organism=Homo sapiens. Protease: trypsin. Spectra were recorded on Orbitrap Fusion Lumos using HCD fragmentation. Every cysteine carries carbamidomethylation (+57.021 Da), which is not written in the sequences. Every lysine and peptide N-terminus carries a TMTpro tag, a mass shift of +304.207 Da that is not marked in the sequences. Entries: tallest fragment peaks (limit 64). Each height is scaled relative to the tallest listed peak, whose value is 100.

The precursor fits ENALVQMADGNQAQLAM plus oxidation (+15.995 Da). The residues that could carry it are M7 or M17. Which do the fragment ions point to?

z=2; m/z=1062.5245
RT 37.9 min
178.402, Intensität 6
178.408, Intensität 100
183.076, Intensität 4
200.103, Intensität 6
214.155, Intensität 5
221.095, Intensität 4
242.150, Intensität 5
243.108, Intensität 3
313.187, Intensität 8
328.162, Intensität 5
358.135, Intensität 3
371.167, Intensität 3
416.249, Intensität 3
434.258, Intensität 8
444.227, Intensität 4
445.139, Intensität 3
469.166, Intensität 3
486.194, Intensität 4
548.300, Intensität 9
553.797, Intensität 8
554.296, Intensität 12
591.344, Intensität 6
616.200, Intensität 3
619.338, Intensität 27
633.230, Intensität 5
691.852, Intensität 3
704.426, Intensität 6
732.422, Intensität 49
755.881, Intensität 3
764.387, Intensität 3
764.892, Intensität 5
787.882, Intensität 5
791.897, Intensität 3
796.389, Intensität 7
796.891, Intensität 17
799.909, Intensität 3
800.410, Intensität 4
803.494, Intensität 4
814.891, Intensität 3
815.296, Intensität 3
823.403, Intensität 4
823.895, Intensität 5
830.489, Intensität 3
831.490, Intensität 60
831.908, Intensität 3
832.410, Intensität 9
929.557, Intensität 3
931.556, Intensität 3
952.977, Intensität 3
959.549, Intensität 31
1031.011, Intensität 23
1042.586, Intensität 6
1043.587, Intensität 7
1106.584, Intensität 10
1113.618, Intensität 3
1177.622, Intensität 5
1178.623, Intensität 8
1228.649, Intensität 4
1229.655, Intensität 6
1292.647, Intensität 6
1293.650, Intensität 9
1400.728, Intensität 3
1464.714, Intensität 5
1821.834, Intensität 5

The modified residue is M7: ENALVQM(ox)ADGNQAQLAM. The signal assigned to b7 at 1106.584, b8 at 1177.622 and b9 at 1292.647 is compatible with M7 and not with M17.

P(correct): 99%
Annotation:
ion	m/z
y2	221.10
AQL internal	313.19
QAQ internal	328.16
ADGN internal	358.14
GNQA internal	371.17
b1	434.26
y4-18	444.23
b2	548.30
a3	591.34
b3	619.34
a4	704.43
b4	732.42
a5	803.49
b5	831.49
a6	931.56
b6	959.55
b7-64	1042.59
b7-64 13C	1043.59
b7	1106.58
b8-64	1113.62
b8	1177.62
b9-64	1228.65
b9-64 13C	1229.66
b9	1292.65
b9 13C	1293.65